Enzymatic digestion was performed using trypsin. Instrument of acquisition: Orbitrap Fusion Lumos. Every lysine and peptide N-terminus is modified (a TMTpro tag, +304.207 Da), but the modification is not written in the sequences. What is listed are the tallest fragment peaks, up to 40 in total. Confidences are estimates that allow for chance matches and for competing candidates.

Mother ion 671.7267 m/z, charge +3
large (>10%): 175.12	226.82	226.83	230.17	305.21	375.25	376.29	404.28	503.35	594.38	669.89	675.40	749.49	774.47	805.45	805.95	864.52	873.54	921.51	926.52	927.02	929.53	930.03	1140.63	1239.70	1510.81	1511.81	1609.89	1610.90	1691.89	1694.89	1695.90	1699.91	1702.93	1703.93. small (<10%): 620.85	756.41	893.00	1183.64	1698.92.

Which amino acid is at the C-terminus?
The residue is arginine (R).

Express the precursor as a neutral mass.
Multiplying (m/z − 1.00728) by 3 gives a neutral mass of 2012.158 Da.

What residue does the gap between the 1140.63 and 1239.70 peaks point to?
The gap equals 99.07 and corresponds to valine (V), which has a residue mass of 99.07.

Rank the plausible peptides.
* VVGDVVFEDAAKR, near certain, 99%

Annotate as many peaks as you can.
y1: 175.12
cleaved tag: 305.21
y4 2+: 375.25
a1: 376.29
b1: 404.28
b2: 503.35
y9 2+: 669.89
b4: 675.40
y4: 749.49
b5: 774.47
y12 2+: 805.45
y12 2+ iso1: 805.95
y5: 864.52
b6: 873.54
y7: 1140.63
y8: 1239.70
y11: 1510.81
y11 iso1: 1511.81
y12: 1609.89
y12 iso1: 1610.90

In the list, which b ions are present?
b1, b2, b4, b5 and b6.

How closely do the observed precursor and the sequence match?
theoretical_mz=671.7257; error=+1.5 ppm.